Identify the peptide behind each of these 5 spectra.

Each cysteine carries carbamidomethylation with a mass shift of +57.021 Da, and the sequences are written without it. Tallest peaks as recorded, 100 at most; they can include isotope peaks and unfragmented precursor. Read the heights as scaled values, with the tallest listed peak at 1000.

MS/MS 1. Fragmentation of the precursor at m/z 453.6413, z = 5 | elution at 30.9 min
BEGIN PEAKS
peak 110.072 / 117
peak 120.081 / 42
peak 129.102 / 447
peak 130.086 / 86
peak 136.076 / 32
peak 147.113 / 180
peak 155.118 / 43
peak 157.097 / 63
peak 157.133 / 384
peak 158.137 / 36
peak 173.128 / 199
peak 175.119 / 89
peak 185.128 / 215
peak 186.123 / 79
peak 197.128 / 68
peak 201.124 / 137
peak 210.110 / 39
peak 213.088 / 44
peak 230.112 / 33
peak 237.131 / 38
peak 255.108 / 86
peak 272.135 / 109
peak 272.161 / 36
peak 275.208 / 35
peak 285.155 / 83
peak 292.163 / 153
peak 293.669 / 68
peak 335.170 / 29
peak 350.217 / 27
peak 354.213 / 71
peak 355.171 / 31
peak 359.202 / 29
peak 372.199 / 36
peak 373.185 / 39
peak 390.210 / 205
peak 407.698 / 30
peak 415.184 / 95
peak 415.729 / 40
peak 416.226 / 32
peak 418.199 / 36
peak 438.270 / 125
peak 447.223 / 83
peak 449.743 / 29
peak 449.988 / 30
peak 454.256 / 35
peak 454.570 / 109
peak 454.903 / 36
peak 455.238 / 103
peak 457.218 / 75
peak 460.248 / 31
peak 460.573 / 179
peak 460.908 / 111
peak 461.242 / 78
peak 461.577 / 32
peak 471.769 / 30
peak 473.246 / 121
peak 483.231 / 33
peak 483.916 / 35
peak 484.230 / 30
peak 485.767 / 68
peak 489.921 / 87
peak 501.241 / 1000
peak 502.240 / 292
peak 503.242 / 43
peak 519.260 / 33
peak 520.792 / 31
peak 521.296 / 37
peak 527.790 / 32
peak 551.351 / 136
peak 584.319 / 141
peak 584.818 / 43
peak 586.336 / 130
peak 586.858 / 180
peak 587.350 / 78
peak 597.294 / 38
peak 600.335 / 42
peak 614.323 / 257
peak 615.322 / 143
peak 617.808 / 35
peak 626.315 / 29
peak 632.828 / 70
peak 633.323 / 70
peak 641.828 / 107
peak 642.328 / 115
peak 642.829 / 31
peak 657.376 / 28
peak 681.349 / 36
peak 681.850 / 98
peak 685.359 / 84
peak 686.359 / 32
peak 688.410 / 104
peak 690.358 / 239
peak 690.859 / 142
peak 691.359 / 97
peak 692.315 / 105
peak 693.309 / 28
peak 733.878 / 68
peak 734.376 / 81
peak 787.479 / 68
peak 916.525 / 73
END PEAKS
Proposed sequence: DRTQIALSPN[+0.9840]NHEVHIYKK (strong) or DRTQIALSPNN[+0.9840]HEVHIYKK (very weak)
Theoretical neutral mass: 2263.1709 Da
Peak labels, taking the likeliest candidate: 110.072 imm. H, 129.102 y1-H2O, 130.086 y1-NH3, 136.076 imm. Y, 147.113 y1, 157.133 internal IA-CO, 158.137 internal IA-CO M+1, 173.128 internal LS-CO, 185.128 internal IA, 201.124 internal LS, 213.088 internal PN[+0.9840], 230.112 internal TQ, 255.108 b2-NH3, 272.135 b2, 272.161 internal ALS, 275.208 y2, 292.163 internal YK, 350.217 internal VHI, 355.171 b3-H2O, 373.185 b3, 438.270 y3, 460.573 y11+++, 460.908 y11+++ M+1, 461.242 y11+++ M+2, 461.577 y11+++ M+3, 473.246 a4, 483.231 b4-H2O, 501.241 b4, 502.240 b4 M+1, 503.242 b4 M+2, 551.351 y4, 584.319 y9++, 584.818 y9++ M+1, 597.294 b5-NH3, 614.323 b5, 615.322 b5 M+1, 632.828 y10-H2O++, 641.828 y10++, 642.328 y10++ M+1, 642.829 y10++ M+2, 681.349 y11-H2O++, 681.850 y11-NH3++, 685.359 b6, 686.359 b6 M+1, 688.410 y5, 690.358 y11++, 690.859 y11++ M+1, 691.359 y11++ M+2, 733.878 y12++, 734.376 y12++ M+1, 787.479 y6, 916.525 y7

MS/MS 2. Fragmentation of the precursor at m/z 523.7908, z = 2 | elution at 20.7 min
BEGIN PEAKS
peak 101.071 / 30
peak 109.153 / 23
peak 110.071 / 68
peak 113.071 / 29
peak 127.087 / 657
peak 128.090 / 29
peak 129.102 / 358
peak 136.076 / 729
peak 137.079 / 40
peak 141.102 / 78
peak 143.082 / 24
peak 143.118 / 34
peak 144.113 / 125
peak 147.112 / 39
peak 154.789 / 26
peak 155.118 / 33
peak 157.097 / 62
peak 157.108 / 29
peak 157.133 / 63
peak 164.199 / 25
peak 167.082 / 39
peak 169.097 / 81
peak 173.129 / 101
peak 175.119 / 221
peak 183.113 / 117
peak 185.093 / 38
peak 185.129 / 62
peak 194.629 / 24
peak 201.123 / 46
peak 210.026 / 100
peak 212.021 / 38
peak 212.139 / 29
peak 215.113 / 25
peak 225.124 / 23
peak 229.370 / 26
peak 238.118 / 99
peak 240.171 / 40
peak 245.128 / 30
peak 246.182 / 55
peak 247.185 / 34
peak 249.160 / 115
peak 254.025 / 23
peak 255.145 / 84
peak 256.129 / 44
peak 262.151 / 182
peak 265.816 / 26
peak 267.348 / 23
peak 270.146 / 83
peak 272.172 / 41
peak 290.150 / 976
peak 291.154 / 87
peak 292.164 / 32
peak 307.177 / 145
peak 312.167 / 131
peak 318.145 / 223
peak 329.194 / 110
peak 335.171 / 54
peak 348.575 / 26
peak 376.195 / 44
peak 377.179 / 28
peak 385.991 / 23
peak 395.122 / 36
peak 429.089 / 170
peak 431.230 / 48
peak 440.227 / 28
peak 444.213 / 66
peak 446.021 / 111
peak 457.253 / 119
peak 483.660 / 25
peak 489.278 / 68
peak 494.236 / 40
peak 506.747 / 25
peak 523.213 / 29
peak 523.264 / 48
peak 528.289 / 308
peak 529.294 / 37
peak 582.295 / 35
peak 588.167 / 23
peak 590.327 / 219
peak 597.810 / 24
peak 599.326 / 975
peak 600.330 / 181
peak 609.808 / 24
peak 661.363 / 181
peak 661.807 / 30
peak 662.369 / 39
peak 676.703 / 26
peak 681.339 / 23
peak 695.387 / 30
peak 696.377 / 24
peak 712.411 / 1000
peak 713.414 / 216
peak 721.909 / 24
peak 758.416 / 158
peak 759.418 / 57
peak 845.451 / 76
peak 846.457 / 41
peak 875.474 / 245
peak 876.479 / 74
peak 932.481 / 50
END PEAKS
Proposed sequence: [+43.0058]-KYIAAQGPR (very strong)
Theoretical neutral mass: 1045.5669 Da
Peak labels: 101.071 imm. Q, 136.076 imm. Y, 137.079 imm. Y M+1, 143.082 internal AA, 144.113 a1, 157.108 y1-H2O, 157.133 internal IA-CO, 175.119 y1, 185.129 internal IA, 255.145 y2-NH3, 272.172 y2, 307.177 a2, 312.167 y3-NH3, 318.145 b2-NH3, 329.194 y3, 335.171 b2, 431.230 b3-NH3, 440.227 y4-NH3, 457.253 y4, 528.289 y5, 529.294 y5 M+1, 582.295 y6-NH3, 590.327 b5, 599.326 y6, 600.330 y6 M+1, 695.387 y7-NH3, 712.411 y7, 713.414 y7 M+1, 875.474 y8, 876.479 y8 M+1

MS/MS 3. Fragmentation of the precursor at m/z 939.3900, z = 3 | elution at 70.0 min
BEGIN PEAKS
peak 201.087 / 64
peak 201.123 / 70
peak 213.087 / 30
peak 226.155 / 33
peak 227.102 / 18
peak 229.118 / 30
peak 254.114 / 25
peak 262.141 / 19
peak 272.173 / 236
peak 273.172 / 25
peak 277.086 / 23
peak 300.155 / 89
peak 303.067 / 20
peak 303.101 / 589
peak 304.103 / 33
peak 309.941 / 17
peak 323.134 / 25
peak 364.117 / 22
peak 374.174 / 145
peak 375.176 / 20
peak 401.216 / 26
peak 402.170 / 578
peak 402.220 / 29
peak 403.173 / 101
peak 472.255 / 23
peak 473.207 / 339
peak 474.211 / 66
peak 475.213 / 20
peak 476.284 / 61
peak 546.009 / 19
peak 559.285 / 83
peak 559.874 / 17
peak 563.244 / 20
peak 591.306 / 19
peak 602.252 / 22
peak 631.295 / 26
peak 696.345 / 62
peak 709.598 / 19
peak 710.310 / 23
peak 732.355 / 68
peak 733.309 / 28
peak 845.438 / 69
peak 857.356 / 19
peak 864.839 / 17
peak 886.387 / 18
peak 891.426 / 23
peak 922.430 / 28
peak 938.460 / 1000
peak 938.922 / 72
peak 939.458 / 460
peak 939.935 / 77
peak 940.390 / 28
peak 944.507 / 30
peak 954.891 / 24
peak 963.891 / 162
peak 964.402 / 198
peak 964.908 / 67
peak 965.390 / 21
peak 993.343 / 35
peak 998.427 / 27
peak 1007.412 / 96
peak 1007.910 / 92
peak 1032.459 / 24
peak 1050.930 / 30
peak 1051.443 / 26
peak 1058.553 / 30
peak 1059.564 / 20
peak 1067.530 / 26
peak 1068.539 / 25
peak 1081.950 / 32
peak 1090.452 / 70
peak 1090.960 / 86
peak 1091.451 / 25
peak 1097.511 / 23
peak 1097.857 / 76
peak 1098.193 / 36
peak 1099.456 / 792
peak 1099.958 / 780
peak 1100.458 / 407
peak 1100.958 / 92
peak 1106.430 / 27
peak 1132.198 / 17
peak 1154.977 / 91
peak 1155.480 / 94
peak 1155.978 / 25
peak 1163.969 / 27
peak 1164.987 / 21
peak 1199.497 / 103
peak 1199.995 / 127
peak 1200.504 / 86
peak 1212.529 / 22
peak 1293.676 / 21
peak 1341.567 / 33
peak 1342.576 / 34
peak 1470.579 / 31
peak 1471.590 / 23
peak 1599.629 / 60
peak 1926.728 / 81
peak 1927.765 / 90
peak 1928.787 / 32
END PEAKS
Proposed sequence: [+43.0058]-M[+15.9949]EVAEPSSPTEEEEEEEEHSAEPR (very strong)
Theoretical neutral mass: 2815.1250 Da
Peak labels: 272.173 y2, 300.155 internal EVA, 401.216 y3, 472.255 y4, 559.285 y5, 696.345 y6, 864.839 y14++, 954.891 y16-H2O++, 963.891 y16++, 998.427 y17-H2O++, 1007.412 y17++, 1007.910 y17++ M+1, 1050.930 y18++, 1090.452 y19-H2O++, 1090.960 y19-H2O++ M+1, 1099.456 y19++, 1099.958 y19++ M+1, 1100.458 y19++ M+2, 1100.958 y19++ M+3, 1154.977 y20-H2O++, 1155.480 y20-H2O++ M+1, 1155.978 y20-H2O++ M+2, 1163.969 y20++, 1199.497 y21++, 1199.995 y21++ M+1, 1200.504 y21++ M+2, 1212.529 y10, 1341.567 y11, 1342.576 y11 M+1, 1470.579 y12, 1471.590 y12 M+1, 1599.629 y13, 1927.765 b17-CH4SO

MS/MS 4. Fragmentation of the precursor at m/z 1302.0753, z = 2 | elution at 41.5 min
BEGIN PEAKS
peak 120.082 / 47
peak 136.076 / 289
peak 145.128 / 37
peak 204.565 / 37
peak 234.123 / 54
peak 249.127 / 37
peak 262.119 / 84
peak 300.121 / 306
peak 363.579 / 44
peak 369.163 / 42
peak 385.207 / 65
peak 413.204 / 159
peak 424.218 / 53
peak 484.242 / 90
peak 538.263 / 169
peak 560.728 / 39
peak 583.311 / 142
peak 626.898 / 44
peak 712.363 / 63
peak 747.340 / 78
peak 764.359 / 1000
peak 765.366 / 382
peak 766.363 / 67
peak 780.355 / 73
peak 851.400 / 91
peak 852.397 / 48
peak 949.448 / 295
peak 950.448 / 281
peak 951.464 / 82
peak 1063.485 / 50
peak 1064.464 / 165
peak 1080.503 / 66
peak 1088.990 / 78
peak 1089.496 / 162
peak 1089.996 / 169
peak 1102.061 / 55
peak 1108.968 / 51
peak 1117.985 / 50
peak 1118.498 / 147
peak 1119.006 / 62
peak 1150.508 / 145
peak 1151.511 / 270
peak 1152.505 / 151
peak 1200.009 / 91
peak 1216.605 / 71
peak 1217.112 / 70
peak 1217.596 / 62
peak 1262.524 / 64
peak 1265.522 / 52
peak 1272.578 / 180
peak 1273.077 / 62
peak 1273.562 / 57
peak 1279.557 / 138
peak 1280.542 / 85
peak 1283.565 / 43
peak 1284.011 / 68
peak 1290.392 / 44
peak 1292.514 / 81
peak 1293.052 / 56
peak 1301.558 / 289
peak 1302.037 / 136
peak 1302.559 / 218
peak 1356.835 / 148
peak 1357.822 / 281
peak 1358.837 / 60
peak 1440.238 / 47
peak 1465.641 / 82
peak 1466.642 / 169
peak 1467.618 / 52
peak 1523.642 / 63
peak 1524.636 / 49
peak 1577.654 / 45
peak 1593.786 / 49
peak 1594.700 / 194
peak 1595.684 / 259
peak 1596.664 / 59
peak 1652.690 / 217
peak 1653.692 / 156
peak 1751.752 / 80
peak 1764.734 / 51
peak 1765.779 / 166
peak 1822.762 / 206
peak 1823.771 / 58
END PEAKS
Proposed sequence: [+43.0058]-GFYPSDISVEWESNGQPENNYK (strong)
Theoretical neutral mass: 2602.1248 Da
Peak labels: 120.082 imm. F, 136.076 imm. Y, 300.121 internal PSD, 413.204 internal PSDI, 424.218 y3, 538.263 y4, 747.340 y6-NH3, 764.359 y6, 765.366 y6 M+1, 766.363 y6 M+2, 949.448 y8, 950.448 y8 M+1, 1063.485 y9, 1150.508 y10, 1262.524 y11-NH3, 1279.557 y11, 1293.052 prec-H2O++, 1465.641 y12, 1577.654 y13-NH3, 1594.700 y13, 1822.762 b16-NH3, 1823.771 b16-NH3 M+1

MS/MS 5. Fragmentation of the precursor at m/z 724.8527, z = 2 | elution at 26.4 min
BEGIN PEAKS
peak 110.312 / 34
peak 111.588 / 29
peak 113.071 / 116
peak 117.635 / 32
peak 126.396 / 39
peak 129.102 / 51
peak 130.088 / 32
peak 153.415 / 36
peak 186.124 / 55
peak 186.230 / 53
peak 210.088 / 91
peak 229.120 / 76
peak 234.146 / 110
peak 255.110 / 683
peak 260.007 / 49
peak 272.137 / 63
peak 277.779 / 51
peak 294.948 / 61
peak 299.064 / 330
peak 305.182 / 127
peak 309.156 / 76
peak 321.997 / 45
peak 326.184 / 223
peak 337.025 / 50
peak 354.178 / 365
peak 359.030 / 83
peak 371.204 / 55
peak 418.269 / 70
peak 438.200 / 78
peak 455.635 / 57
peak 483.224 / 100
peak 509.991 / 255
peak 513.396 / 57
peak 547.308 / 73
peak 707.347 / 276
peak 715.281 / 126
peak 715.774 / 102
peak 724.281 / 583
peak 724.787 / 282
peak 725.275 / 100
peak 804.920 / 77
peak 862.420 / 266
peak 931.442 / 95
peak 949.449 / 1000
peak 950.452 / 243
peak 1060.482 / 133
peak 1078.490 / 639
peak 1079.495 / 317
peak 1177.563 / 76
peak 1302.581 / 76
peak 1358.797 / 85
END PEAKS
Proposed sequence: R[+0.9840]NVESGEEELASK (very strong)
Theoretical neutral mass: 1447.6791 Da
Peak labels: 129.102 y1-H2O, 130.088 y1-NH3, 229.120 internal VE, 234.146 y2, 255.110 b2-NH3, 272.137 b2, 305.182 y3, 354.178 b3-NH3, 371.204 b3, 418.269 y4, 483.224 b4-NH3, 547.308 y5, 862.420 y8, 931.442 y9-H2O, 949.449 y9, 950.452 y9 M+1, 1060.482 y10-H2O, 1078.490 y10, 1079.495 y10 M+1, 1177.563 y11, 1302.581 b12

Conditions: The sample originates from Homo sapiens. Protease: trypsin. Precursors were fragmented using HCD.